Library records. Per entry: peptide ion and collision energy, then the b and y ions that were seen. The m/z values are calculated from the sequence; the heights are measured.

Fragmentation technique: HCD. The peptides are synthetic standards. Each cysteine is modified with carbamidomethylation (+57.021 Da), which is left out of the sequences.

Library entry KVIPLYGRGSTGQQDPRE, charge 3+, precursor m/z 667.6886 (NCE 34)
148.060 1 y1
228.171 5 b2
304.162 1 y2
341.255 11 b3
401.214 100 y3
438.307 1 b4
516.241 1 y4
551.392 1 b5
615.795 1 y11²⁺
644.300 1 y5
644.305 1 y12²⁺
679.383 1 b13²⁺
725.837 1 y13²⁺
772.358 1 y6
782.379 1 y14²⁺
800.926 1 b15²⁺
829.380 1 y7
830.906 13 y15²⁺
887.448 4 y16²⁺
930.428 1 y8
936.982 2 y17²⁺
1074.481 1 y10

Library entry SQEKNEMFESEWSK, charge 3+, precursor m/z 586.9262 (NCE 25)
147.113 16 y1
216.098 30 b2
234.145 13 y2
345.140 5 b3
358.664 24 b6²⁺
420.224 11 y3
424.184 22 b7²⁺
456.709 23 y7²⁺
473.235 3 b4
497.719 6 b8²⁺
522.229 4 y8²⁺
549.267 10 y4
562.240 3 b9²⁺
587.278 68 b5
636.299 88 y5
707.819 7 y11²⁺
716.321 69 b6
765.341 94 y6
772.340 46 y12²⁺
847.361 52 b7
912.410 100 y7
994.430 6 b8
1043.450 7 y8
1286.536 3 y10

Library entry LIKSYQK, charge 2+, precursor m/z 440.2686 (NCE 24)
147.113 10 y1
227.175 22 b2
275.171 2 y2
327.184 22 y5²⁺
355.270 1 b3
383.727 17 y6²⁺
438.235 3 y3
442.302 2 b4
525.267 27 y4
605.366 1 b5
653.362 100 y5
733.424 5 b6
766.446 15 y6

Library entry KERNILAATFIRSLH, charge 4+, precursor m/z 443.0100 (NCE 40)
156.077 100 y1
264.648 3 b4²⁺
269.161 4 y2
321.190 4 b5²⁺
356.193 4 y3
377.732 2 b6²⁺
386.727 8 y6²⁺
413.251 1 b7²⁺
437.251 12 y7²⁺
472.769 6 y8²⁺
499.293 2 b9²⁺
508.288 6 y9²⁺
512.294 8 y4
528.289 9 b4
547.646 2 y14³⁺
625.378 14 y5
641.373 6 b5
678.393 2 y12²⁺
754.457 1 b6
772.446 16 y6
807.478 2 b14²⁺
873.494 14 y7
944.531 5 y8
1015.568 3 y9

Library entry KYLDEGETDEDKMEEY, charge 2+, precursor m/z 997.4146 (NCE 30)
182.081 38 y1
292.166 38 b2
311.124 14 y2
405.250 50 b3
440.166 10 y3
520.277 69 b4
571.207 11 y4
648.267 3 b11²⁺
649.319 36 b5
699.302 35 y5
706.341 10 b6
712.315 10 b12²⁺
777.835 61 b13²⁺
814.329 22 y6
835.383 42 b7
842.356 92 b14²⁺
906.878 100 b15²⁺
936.431 18 b8
943.371 21 y7
1051.458 40 b9
1058.398 12 y8
1159.446 18 y9
1180.500 22 b10
1288.489 4 y10
1295.527 51 b11
1345.510 11 y11
1423.622 13 b12
1474.553 6 y12

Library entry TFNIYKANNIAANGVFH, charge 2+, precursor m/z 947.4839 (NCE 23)
156.077 99 y1
303.145 100 y2
363.166 56 b3
459.235 22 y4
476.250 44 b4
573.278 27 y5
628.331 12 y12²⁺
639.314 16 b5
644.315 30 y6
709.862 30 y13²⁺
715.352 51 y7
746.881 29 b14²⁺
766.404 15 y14²⁺
767.409 7 b6
796.415 13 b15²⁺
823.426 41 y15²⁺
828.436 16 y8
838.446 23 b7
869.949 8 b16²⁺
942.479 25 y9
952.489 15 b8
1056.522 32 y10
1066.532 11 b9
1127.559 70 y11
1179.616 22 b10
1250.653 16 b11
1255.654 37 y12
1321.690 12 b12
1418.718 31 y13
1435.733 8 b13
1492.754 7 b14
1591.823 23 b15
1738.891 19 b16

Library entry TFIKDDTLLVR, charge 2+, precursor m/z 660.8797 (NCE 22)
175.119 14 y1
249.123 60 b2
274.187 5 y2
362.207 23 b3
387.271 5 y3
480.280 35 y8²⁺
490.302 2 b4
500.355 3 y4
536.822 100 y9²⁺
601.403 15 y5
605.329 8 b5
610.356 14 y10²⁺
716.430 14 y6
720.356 12 b6
821.404 2 b7
831.457 69 y7
934.488 4 b8
959.552 64 y8
1047.572 3 b9
1072.636 26 y9
1146.641 6 b10

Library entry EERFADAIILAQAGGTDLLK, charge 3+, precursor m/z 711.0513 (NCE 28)
147.113 13 y1
260.197 7 y2
373.281 5 y3
410.185 10 b7²⁺
451.751 6 y9²⁺
466.727 32 b8²⁺
487.269 3 y10²⁺
488.308 3 y4
523.269 48 b9²⁺
543.811 4 y11²⁺
579.811 38 b10²⁺
589.356 3 y5
600.353 3 y12²⁺
615.330 15 b11²⁺
646.377 15 y6
679.359 2 b12²⁺
703.398 100 y7
714.878 21 b13²⁺
748.326 4 b6
774.436 60 y8
819.363 24 b7
902.494 38 y9
932.447 84 b8
973.531 45 y10
1045.531 73 b9
1086.615 15 y11
1158.615 15 b10
1199.699 4 y12
1229.652 10 b11